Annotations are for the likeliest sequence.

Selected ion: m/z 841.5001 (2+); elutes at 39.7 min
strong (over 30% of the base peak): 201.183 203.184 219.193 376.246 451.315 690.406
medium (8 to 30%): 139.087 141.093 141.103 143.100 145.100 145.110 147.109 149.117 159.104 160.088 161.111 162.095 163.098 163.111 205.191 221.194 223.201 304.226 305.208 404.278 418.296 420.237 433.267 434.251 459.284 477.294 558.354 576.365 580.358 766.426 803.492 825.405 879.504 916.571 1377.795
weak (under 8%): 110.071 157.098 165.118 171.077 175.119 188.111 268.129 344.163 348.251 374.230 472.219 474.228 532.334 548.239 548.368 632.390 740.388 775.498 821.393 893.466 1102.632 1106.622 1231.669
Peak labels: 451.315 (y_1), 580.358 (y_2), 766.426 (y_4), 879.504 (y_5), 1106.622 (y_7), 376.246 (b_1), 477.294 (b_2), 576.365 (b_3), 690.406 (b_4), 803.492 (b_5), 916.571 (b_6), 1102.632 (b_8), 1231.669 (b_9), 459.284 (b_2-H2O), 558.354 (b_3-H2O), 348.251 (a_1), 548.368 (a_3), 775.498 (a_5), 305.208 (intact tag)
Best match: [+304.2054]-ATVNLLGEEK[+304.2054]
Confidence in the match: very strong, 99%
Competing matches: none found
Modified residues: an iTRAQ 8-plex tag on the N-terminus and an iTRAQ 8-plex tag on K10; Chemical formula: C60[13C]14H128N18[15N]2O23; Bond coverage: 8 of 9; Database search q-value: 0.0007; Source protein: Receptor expression-enhancing protein 5 (REEP5, Q00765); Protein positions: 177-186; Species: Homo sapiens; Observed mass: 1680.986 Da; Stretches of unproven order: G7-E8

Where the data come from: organism=Homo sapiens. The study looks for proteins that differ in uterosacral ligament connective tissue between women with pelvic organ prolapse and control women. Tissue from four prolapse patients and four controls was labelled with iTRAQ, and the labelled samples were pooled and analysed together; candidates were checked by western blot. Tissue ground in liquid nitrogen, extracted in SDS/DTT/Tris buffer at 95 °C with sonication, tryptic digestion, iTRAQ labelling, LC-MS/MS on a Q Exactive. Sample conditions: material: uterosacral ligament connective tissue. The proteins had been digested by trypsin. Instrument: Q Exactive.